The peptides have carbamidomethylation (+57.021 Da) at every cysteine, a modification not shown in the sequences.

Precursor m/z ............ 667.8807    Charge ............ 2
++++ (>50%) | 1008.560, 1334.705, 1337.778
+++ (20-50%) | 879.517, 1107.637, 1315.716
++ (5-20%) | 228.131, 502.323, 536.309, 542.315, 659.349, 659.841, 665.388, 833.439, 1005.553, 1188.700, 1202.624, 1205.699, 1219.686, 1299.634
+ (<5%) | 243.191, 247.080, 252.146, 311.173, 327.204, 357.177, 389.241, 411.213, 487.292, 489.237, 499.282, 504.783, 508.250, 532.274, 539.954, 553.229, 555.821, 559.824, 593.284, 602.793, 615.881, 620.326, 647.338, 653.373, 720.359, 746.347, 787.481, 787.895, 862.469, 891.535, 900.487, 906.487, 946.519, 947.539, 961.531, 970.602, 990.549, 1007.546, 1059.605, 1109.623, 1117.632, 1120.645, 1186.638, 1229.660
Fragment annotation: 389.241 [y3]; 502.323 [y4]; 665.388 [y5]; 879.517 [y6]; 1008.560 [y7]; 504.783 [y7++]; 1107.637 [y8]; 228.131 [b3]; 327.204 [b4]; 833.439 [b7]; 946.519 [b8]; 1059.605 [b9]; 990.549 [y7-H2O]; 1188.700 [y9-H2O]; 542.315 [internal VVEK(+86.04)]; 620.326 [internal EK(+86.04)YL]
Leading candidate: GAVVEK(+86.04)YLLEK - 0.90
Elemental formula: C62H103N13O19 | Monoisotopic mass: 1333.7493 Da | Explained intensity: 35% | Cleavages seen: 7 of 10 | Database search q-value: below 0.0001 | Protein match: Unconventional myosin-IXb (Myo9b, Q9QY06) | Position in protein: 312-322 | Precursor neutral mass: 1333.747 Da

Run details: This sample is of Mus musculus origin. Sample conditions: material: kidney. The proteins underwent trypsin digestion. The mass spectrometer used for acquisition was timsTOF Pro. Note that fragments of known charge are reported as if singly charged.